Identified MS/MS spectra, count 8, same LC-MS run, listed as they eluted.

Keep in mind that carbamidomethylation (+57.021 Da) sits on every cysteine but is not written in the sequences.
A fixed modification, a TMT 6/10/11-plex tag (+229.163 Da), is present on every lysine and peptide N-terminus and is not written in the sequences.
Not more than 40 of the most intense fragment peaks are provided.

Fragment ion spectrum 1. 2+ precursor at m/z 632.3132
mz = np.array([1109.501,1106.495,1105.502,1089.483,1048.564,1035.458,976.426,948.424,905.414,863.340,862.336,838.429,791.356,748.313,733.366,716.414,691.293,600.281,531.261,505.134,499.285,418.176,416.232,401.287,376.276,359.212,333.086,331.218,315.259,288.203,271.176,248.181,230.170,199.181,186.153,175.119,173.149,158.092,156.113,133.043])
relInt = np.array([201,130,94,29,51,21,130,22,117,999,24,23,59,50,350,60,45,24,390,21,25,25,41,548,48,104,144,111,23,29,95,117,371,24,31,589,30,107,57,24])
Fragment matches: 133.043 [C(cam) immonium] | 158.092 [y1-NH3] | 175.119 [y1] | 230.170 [intact tag] | 271.176 [y2-NH3] | 288.203 [y2] | 331.218 [a1] | 333.086 [internal-GDC] | 359.212 [b1] | 401.287 [y3] | 416.232 [b2] | 499.285 [y4-NH3] | 531.261 [b3] | 691.293 [b4] | 733.366 [y6] | 748.313 [b5] | 863.340 [b6] | 905.414 [y8] | 948.424 [a7] | 976.426 [b7]
Top hit: EGDCGDILR
Match confidence: 99%
Could also be: none
Elemental formula: C48[13C]4H87N14[15N]O19S | Calculated monoisotopic mass: 1262.6128 Da | Precursor error: -0.7 ppm | Order not shown by the fragments: none

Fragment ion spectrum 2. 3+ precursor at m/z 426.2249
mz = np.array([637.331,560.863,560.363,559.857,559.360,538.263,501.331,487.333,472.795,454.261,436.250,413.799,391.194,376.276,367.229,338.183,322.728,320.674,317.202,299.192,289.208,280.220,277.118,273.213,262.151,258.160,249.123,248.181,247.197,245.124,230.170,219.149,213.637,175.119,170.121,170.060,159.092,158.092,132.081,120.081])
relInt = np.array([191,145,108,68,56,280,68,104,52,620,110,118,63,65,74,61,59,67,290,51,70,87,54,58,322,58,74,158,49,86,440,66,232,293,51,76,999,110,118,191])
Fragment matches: 120.081 [F immonium] | 158.092 [y1-NH3] | 159.092 [W immonium] | 175.119 [y1] | 230.170 [intact tag] | 245.124 [y2-NH3] | 249.123 [internal-FE-CO] | 262.151 [y2] | 277.118 [internal-FE] | 289.208 [a1] | 317.202 [b1] | 320.674 [b3^2] | 391.194 [y3] | 436.250 [b2-H2O] | 454.261 [b2] | 538.263 [y4] | 637.331 [y5]
Top hit: SHWVFESR
Match confidence: 99%
Could also be: none
Elemental formula: C56[13C]4H86N15[15N]O15 | Calculated monoisotopic mass: 1275.6563 Da | Precursor error: -2.7 ppm | Order not shown by the fragments: none

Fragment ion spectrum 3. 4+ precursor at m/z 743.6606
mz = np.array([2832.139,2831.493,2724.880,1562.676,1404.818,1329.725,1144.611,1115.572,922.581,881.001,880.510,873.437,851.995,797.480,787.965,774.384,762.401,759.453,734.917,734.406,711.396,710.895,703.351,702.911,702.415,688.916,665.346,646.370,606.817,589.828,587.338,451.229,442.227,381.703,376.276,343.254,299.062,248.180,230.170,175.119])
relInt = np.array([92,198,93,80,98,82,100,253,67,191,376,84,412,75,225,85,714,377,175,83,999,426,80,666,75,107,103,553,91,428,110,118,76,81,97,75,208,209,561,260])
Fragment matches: 175.119 [y1] | 230.170 [intact tag] | 381.703 [y6^2] | 451.229 [internal-PPQQ] | 589.828 [b10^2] | 606.817 [y10^2] | 646.370 [b11^2] | 665.346 [y5] | 702.911 [b12^2] | 759.453 [b13^2] | 762.401 [y6] | 787.965 [b14^2] | 851.995 [b15^2] | 873.437 [y7-NH3] | 880.510 [b16^2] | 1115.572 [y9] | 1404.818 [b12]
Top hit: GALRPGNGPEILLGQGPPQQPPQQHR
Match confidence: 90%
Could also be: none
Elemental formula: C127[13C]4H212N41[15N]O37 | Calculated monoisotopic mass: 2970.6103 Da | Precursor error: +1.0 ppm | Order not shown by the fragments: G1-E10, P18-Q20, P22-H25

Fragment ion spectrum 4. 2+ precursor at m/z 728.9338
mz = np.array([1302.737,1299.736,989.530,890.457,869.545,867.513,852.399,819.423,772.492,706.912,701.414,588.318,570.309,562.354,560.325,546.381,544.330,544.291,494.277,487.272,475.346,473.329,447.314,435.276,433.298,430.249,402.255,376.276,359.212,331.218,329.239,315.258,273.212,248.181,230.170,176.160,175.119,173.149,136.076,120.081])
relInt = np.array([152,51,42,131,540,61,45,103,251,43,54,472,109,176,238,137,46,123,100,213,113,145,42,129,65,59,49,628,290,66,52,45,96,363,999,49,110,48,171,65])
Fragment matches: 230.170 [intact tag] | 331.218 [a1] | 359.212 [b1] | 376.276 [y1] | 402.255 [a2] | 430.249 [b2] | 435.276 [y5^2] | 487.272 [b3] | 494.277 [internal-PPLW] | 560.325 [a4] | 562.354 [y2] | 570.309 [b4-H2O] | 588.318 [b4] | 772.492 [y4] | 869.545 [y5]
Top hit: EAGTPPLWK
Match confidence: 99%
Could also be: none
Elemental formula: C63[13C]8H111N13[15N]2O17 | Calculated monoisotopic mass: 1455.8491 Da | Precursor error: +2.7 ppm | Order not shown by the fragments: P6-L7

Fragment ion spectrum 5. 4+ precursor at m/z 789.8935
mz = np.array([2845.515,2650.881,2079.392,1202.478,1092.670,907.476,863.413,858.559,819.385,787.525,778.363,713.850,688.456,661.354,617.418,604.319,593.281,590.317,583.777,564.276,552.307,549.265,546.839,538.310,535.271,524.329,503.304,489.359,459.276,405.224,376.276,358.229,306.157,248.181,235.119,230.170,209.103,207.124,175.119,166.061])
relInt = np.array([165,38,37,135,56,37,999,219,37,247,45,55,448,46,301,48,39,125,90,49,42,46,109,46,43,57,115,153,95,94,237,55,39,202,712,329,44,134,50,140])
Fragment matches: 207.124 [internal-PH-CO] | 209.103 [internal-HA] | 230.170 [intact tag] | 235.119 [internal-PH] | 306.157 [internal-PHA] | 358.229 [b1] | 376.276 [y1] | 405.224 [internal-PHAV] | 459.276 [b2] | 489.359 [y2] | 546.839 [y9^2] | 549.265 [b8^2] | 564.276 [internal-PHSLE] | 583.777 [b9-H2O^2] | 590.317 [b3] | 617.418 [y4] | 661.354 [b4] | 688.456 [y5] | 713.850 [b11^2] | 778.363 [b12^2] | 787.525 [y6] | 858.559 [y7] | 863.413 [b6] | 1092.670 [y9]
Top hit: QTMASDPHSLEEFCSDPHAVAGALK
Match confidence: 99%
Could also be: none
Elemental formula: C130[13C]8H216N34[15N]2O44S2 | Calculated monoisotopic mass: 3155.5422 Da | Precursor error: +0.9 ppm | Order not shown by the fragments: S5-D6, P7-H8, S9-E11, F13-D16, P17-H18, G22-A23

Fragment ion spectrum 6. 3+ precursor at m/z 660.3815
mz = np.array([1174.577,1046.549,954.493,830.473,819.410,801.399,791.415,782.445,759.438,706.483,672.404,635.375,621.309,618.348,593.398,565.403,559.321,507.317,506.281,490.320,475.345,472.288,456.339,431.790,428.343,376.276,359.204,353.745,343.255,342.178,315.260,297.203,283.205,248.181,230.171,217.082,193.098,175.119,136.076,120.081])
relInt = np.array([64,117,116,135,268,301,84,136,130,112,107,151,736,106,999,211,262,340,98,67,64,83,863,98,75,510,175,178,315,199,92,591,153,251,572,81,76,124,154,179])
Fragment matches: 120.081 [F immonium] | 136.076 [Y immonium] | 230.171 [intact tag] | 297.203 [b3^2] | 315.260 [a1] | 343.255 [b1] | 353.745 [b4^2] | 376.276 [y1] | 428.343 [a2] | 431.790 [b6^2] | 456.339 [b2] | 507.317 [y2] | 565.403 [a3] | 593.398 [b3] | 618.348 [y3-NH3] | 635.375 [y3] | 706.483 [b4] | 782.445 [y4] | 954.493 [y6] | 1174.577 [y8]
Top hit: LLHIVGYGDFQMK
Match confidence: 90%
Could also be: none
Elemental formula: C87[13C]8H149N19[15N]2O22S | Calculated monoisotopic mass: 1978.1116 Da | Precursor error: +5.6 ppm | Order not shown by the fragments: G8-D9

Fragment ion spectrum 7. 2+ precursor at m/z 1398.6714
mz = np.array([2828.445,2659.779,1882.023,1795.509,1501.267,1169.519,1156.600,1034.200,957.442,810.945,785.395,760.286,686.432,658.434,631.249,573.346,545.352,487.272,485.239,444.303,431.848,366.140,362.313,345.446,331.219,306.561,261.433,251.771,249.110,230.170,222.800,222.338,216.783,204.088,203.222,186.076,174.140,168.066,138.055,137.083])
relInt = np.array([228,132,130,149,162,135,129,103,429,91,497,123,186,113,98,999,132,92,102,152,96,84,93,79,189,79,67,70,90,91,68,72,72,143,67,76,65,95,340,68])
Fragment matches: 230.170 [intact tag] | 331.219 [b1] | 444.303 [b2] | 545.352 [a3] | 573.346 [b3] | 658.434 [a4] | 686.432 [b4] | 785.395 [y6] | 957.442 [y8] | 1156.600 [b9] | 1169.519 [y10]
Top hit: TLEIPGNSDPNM[Oxidation]IPDGDFNSYVR
Match confidence: 90%
Could also be: none
Elemental formula: C118[13C]4H187N30[15N]O42S | Calculated monoisotopic mass: 2795.3275 Da | Precursor error: +0.3 ppm | Order not shown by the fragments: P5-D9, P10-I13, P14-D15, G16-D17, F18-R23

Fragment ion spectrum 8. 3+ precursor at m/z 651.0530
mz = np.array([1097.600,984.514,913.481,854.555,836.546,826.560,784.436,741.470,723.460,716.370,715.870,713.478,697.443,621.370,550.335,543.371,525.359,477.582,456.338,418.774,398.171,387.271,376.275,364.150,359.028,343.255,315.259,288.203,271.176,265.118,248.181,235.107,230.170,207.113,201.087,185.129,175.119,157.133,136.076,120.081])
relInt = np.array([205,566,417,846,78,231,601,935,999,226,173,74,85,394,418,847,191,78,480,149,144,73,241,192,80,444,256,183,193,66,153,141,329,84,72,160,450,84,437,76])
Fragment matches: 136.076 [Y immonium] | 157.133 [internal-LA-CO] | 175.119 [y1] | 185.129 [internal-LA] | 201.087 [internal-AE] | 207.113 [internal-YA-CO] | 230.170 [intact tag] | 235.107 [internal-YA] | 271.176 [y2-NH3] | 288.203 [y2] | 315.259 [a1] | 343.255 [b1] | 364.150 [internal-AEY] | 387.271 [y3] | 398.171 [internal-YAY] | 456.338 [b2] | 525.359 [b3-H2O] | 543.371 [b3] | 550.335 [y4] | 621.370 [y5] | 713.478 [a5] | 723.460 [b5-H2O] | 741.470 [b5] | 784.436 [y6] | 826.560 [a6] | 836.546 [b6-H2O] | 854.555 [b6] | 913.481 [y7] | 984.514 [y8] | 1097.600 [y9]
Top hit: IISPTLLAEYAYVLR
Match confidence: 99%
Could also be: none
Elemental formula: C90[13C]4H152N19[15N]O24 | Calculated monoisotopic mass: 1950.1393 Da | Precursor error: -1.1 ppm | Order not shown by the fragments: P4-T5

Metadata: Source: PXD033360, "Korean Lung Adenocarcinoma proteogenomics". The material is from Homo sapiens. Conditions of this sample: material: lung tissue; clinical group: never-smoker lung adenocarcinoma without EGFR or ALK alteration; extract: tryptic peptides, high-pH reversed-phase fraction, global proteome; fraction: 3. Protein cleavage by trypsin. The mass spectrometer used was Q Exactive, with HCD as the fragmentation method.